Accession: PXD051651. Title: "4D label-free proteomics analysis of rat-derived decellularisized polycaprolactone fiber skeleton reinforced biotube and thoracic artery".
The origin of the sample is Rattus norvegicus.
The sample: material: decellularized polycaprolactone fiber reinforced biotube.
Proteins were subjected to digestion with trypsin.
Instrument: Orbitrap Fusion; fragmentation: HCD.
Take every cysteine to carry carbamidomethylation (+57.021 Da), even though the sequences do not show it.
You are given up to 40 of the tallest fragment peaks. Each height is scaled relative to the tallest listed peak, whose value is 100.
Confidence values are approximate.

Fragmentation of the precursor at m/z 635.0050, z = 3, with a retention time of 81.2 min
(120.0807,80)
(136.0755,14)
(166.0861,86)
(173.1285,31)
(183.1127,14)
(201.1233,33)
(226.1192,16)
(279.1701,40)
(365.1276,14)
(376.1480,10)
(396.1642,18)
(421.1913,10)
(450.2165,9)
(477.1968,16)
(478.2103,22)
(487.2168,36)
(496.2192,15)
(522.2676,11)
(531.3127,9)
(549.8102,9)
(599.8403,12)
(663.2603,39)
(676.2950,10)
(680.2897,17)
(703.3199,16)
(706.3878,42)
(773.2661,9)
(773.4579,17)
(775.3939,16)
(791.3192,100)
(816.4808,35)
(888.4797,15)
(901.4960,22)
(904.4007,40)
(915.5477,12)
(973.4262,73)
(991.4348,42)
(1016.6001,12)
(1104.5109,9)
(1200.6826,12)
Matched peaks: 120.0807 imm. F; 365.1276 b(3); 450.2165 a(4); 478.2103 b(4); 703.3199 b(6); 816.4808 y(8); 915.5477 y(9); 1016.6001 y(10); 1200.6826 y(12)
Top candidate: FCGLPQPSTVGELGTVLK
Confidence in the match: probable
Mods: only the fixed ones
Chemical formula: C85H139N21O26S
Monoisotopic mass: 1901.9921 Da
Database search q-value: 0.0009
From protein: Myeloperoxidase (Mpo, A0A0G2K1A2)
Position in protein: 580-597
Neutral mass: 1901.993 Da